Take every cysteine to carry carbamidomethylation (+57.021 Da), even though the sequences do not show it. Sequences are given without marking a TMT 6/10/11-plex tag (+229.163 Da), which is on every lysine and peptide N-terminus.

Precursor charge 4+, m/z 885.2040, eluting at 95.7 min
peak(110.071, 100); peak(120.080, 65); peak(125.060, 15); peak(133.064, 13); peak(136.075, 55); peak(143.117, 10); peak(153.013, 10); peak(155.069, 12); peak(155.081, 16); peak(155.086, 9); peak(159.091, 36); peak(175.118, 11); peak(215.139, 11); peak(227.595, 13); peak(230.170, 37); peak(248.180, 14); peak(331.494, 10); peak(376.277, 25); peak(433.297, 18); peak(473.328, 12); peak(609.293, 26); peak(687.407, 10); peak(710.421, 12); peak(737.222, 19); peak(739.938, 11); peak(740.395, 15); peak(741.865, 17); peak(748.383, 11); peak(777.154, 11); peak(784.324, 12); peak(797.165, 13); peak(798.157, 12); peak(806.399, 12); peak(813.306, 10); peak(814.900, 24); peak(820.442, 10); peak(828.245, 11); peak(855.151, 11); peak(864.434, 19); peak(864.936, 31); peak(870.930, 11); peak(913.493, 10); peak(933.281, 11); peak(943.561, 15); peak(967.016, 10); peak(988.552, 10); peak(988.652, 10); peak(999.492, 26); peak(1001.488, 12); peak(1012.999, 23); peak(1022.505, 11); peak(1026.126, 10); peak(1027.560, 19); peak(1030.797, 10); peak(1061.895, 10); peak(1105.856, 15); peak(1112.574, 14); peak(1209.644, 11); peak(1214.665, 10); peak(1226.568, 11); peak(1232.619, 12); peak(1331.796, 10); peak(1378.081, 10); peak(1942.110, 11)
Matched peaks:
110.071: H immonium
120.080: F immonium
230.170: intact tag
864.936: b14++ iso1
609.293: b9++
999.492: y7
376.277: y1
814.900: b13++
1012.999: b17-H2O++
864.434: b14++
433.297: y2
741.865: b12-H2O++
740.395: y4
1112.574: y8
Interpretation: AM(ox)AEVGHFEPVSQVVESVANVIGAMCFGK
Probability: 90%
PTMs: oxidation on M2 | Chemical formula: C150[13C]8H251N37[15N]2O46S3 | Precursor mass error: -0.1 ppm | Explained intensity: 40% | Backbone bonds with an ion: 8 of 28 | Measured neutral mass: 3536.787 Da

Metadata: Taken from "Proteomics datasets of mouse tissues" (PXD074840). Organism: Mus musculus. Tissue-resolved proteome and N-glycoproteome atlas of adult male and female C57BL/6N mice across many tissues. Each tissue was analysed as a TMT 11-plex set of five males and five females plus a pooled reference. Experimental condition: strain: C57BL/6N; sex: male and female mixed in TMT set. Proteins were subjected to digestion with trypsin. Tandem mass spectra were obtained on Orbitrap Exploris 240 by means of HCD fragmentation.